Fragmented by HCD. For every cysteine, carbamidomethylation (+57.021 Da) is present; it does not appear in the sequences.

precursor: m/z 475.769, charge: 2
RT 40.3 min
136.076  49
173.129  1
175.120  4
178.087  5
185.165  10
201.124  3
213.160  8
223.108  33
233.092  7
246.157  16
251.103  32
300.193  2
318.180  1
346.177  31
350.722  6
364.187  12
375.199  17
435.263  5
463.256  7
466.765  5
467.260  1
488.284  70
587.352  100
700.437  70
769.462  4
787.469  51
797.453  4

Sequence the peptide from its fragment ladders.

Precursor (2+) at m/z 475.769: neutral mass 949.523 Da.

y ions read from the C-terminal end; the starting point is water plus a proton (19.018):
y1 175.120: +156.102 = R
y2 246.157: +71.037 = A
y3 375.199: +129.042 = E
y4 488.284: +113.085 = L/I
y5 587.352: +99.068 = V
y6 700.437: +113.085 = L/I
y7 787.469: +87.032 = S
Last y ion to whole peptide (MH+): 163.06 = Y

b ladder as read from the N-terminus, with a proton (1.007) as the base:
b2 251.103: +250.096 = possibly S + Y
b3 364.187: +113.084 = L/I
b4 463.256: +99.069 = V

Match = YSIVLEAR, mass (calc.) = 949.523 Da. The mass differences alone cannot distinguish L from I.

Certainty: near certain, 99%
Assignments:
* 175.120 = y1
* 246.157 = y2
* 375.199 = y3
* 488.284 = y4
* 587.352 = y5
* 700.437 = y6
* 350.722 = y6^2
* 787.469 = y7
* 251.103 = b2
* 364.187 = b3
* 463.256 = b4
* 769.462 = y7-H2O
* 233.092 = b2-H2O
* 346.177 = b3-H2O
* 223.108 = a2
* 435.263 = a4
* 466.765 = p-H2O^2
* 467.260 = p-NH3^2
* 173.129 = int SI-CO
* 185.165 = int IV-CO
* 201.124 = int SI
* 213.160 = int IV
* 300.193 = int SIV
* 136.076 = imm Y